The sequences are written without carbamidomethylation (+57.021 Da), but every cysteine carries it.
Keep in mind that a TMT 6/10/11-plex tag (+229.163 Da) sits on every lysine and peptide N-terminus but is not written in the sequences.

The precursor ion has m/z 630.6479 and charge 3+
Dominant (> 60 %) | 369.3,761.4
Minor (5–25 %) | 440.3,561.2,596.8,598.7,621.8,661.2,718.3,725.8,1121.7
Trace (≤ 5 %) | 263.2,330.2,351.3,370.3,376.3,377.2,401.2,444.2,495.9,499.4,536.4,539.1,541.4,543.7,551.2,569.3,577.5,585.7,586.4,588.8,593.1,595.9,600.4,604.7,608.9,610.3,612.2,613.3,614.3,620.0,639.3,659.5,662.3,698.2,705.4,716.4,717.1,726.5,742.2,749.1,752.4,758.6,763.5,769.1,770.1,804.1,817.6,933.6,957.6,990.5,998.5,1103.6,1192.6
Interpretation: FQAEVEGMAEEAPPR
Confidence: 99%
Mods: only the fixed ones | Elemental formula: C79[13C]4H129N20[15N]O27S | Calculated monoisotopic mass: 1888.9192 Da | Bond coverage: 9 of 14 | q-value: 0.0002 | Protein match: DNA-directed RNA polymerase subunit (PAPYR_4329, A0ABQ8UK52) | Taxon: Paratrimastix pyriformis | Residues the ladder does not order: F1-E4, P13-R15
Fragment ions: 761.4 -> b12++ | 369.3 -> y3 | 725.8 -> b11++ | 661.2 -> b10++ | 596.8 -> b9++ | 1121.7 -> b8 | 440.3 -> y4 | 495.9 -> b7++ | 698.2 -> y6 | 1192.6 -> b9 | 569.3 -> y5 | 990.5 -> b7 | 705.4 -> b4 | 957.6 -> y9 | 933.6 -> b6 | 543.7 -> y10++ | 1103.6 -> b8-H2O | 370.3 -> y3 iso1

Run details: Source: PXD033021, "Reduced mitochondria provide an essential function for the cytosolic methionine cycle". The sample material stems from Paratrimastix pyriformis. The digesting enzyme was trypsin. Acquisition: CID on Orbitrap Fusion. Fragment m/z values are accurate only to about 0.5.